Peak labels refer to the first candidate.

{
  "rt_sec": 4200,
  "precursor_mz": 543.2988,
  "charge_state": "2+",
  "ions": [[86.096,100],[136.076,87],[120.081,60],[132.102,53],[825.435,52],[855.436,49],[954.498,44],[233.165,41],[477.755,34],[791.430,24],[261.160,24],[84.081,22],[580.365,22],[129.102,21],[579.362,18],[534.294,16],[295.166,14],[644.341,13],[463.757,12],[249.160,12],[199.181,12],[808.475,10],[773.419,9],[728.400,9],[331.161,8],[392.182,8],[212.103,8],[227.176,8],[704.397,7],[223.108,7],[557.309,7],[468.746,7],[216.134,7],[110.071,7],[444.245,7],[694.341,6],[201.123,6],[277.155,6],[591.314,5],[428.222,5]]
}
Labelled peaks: 86.096: Imm-L/I; 136.076: Imm-Y; 120.081: Imm-F; 132.102: y1; 825.435: y7; 954.498: b8; 233.165: a2; 477.755: b8²⁺; 791.430: b7; 261.160: b2; 84.081: Imm-K-NH3; 534.294: p-H2O²⁺; 295.166: y2; 773.419: b7-H2O; 331.161: int. SKD; 704.397: b6; 468.746: b8-H2O²⁺; 216.134: int. SK; 444.245: int. LSKD; 201.123: int. LS; 277.155: y2-H2O; 591.314: b5
Proposed sequence: FLSKDISYL
Confidence: near certain, 98%
PTMs: none
Chemical formula: C52H80N10O15
Share of listed intensity explained: 73%
Backbone bonds with an ion: 5 of 8
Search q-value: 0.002
From protein: Protein DBF4 homolog A (DBF4, Q9UBU7)
Residues: 78-86
Species: Homo sapiens

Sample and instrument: Sample organism: Homo sapiens. The sample: run type: fraction series; strain: SK-N-MC expressing HLA-A*02:01; material: cells; health: Ewing sarcoma; treatment: interferon gamma; dose: 100 IU/mL; time: 24 h; extract: HLA class I peptides (bb7.2 immunoprecipitation); fraction: 3. No protease digestion was performed before the peptides were measured. Mass spectrometer Orbitrap Fusion, fragmentation HCD.